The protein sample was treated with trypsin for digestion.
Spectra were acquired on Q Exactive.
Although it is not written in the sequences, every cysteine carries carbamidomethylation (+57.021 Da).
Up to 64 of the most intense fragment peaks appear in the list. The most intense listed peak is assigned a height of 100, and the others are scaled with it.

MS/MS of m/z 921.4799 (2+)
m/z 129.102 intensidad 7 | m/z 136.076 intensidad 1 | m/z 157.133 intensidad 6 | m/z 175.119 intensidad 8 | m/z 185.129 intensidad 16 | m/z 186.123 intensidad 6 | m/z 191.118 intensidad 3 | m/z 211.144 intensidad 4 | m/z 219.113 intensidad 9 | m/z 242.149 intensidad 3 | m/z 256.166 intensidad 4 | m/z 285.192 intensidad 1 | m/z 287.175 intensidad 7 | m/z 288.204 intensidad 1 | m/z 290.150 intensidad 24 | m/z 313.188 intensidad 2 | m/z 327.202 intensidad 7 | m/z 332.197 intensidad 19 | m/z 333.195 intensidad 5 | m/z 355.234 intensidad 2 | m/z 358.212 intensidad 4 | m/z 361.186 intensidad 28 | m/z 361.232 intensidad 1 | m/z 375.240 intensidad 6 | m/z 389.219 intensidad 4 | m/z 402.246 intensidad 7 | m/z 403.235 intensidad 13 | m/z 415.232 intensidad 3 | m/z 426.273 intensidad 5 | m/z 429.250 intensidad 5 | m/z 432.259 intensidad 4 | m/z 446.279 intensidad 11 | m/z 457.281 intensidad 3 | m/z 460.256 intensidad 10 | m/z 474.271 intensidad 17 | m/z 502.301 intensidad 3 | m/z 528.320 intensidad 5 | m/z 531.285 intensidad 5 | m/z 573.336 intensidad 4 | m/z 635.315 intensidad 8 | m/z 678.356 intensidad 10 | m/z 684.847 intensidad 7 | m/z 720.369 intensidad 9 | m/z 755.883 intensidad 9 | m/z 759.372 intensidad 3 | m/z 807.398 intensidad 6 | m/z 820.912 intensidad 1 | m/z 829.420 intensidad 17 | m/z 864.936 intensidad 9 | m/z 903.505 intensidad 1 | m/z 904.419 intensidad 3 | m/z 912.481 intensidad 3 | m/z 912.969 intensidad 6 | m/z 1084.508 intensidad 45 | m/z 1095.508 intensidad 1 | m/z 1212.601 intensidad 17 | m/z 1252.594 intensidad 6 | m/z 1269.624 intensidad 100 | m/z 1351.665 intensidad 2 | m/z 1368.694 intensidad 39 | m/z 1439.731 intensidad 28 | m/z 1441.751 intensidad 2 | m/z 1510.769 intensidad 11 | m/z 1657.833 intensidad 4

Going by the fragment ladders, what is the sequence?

The precursor, m/z 921.4799 with charge state 2+, has neutral mass 1840.945 Da.

y series (read from the C-terminus; start 19.018, water plus a proton):
y1 175.119: +156.101 = R
y2 288.204: +113.085 = L/I
y3 402.246: +114.042 = N
y4 531.285: +129.039 = E
y5 678.356: +147.071 = F
y6 807.398: +129.042 = E
y8 1084.508: +277.110 = a gap that may be N + Y (this step gives no order)
y9 1212.601: +128.093 = K
y10 1269.624: +57.023 = G
y11 1368.694: +99.070 = V
y12 1439.731: +71.037 = A
y13 1510.769: +71.038 = A
y14 1657.833: +147.064 = F
From the last y ion up to MH+: 184.12 = a gap that may be A + L/I (this step gives no order)

We read the b series from the N-terminus, starting from a proton (1.007):
b2 185.129: +184.122 = a gap that may be A + L/I (this step gives no order)
b3 332.197: +147.068 = F
b4 403.235: +71.038 = A
b5 474.271: +71.036 = A
b6 573.336: +99.065 = V

These singly charged ions give only part of the sequence: [gap 184.122]FAAVGK[gap 277.110]EFENLR. Each L may be isoleucine.

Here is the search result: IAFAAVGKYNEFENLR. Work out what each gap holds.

184.122 Da is IA, whose residues add up to 184.121.
277.110 Da is YN, whose residues add up to 277.106.
Total: 1840.947 Da calculated, 1840.945 Da from the precursor.

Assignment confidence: 99%
Peaks accounted for: 1269.624 (y10+), 1084.508 (y8+), 1368.694 (y11+), 361.186 (int(AFAA)), 1439.731 (y12+), 290.150 (int(AFA)), 332.197 (b3+), 474.271 (b5+), 829.420 (y14++), 1212.601 (y9+), 185.129 (b2+), 403.235 (b4+), 446.279 (a5+), 1510.769 (y13+), 678.356 (y5+), 219.113 (int(AF)), 864.936 (y15++), 755.883 (y13++), 720.369 (y12++), 175.119 (y1+), 635.315 (y10++), 402.246 (y3+), 684.847 (y11++), 157.133 (a2+), 912.969 (p-NH3++), 1252.594 (y10-NH3+), 186.123 (int(GK)), 375.240 (a4+), 807.398 (y6+), 531.285 (y4+), 573.336 (b6+), 1657.833 (y14+), 389.219 (int(FAAV)), 912.481 (p-H2O++), 191.118 (int(AF-CO)), 242.149 (int(AAV)), 904.419 (y7-NH3+), 1351.665 (y11-NH3+), 903.505 (b9-H2O+), 820.912 (y14-NH3++), 288.204 (y2+), 285.192 (int(VGK)), 136.076 (imm. Y)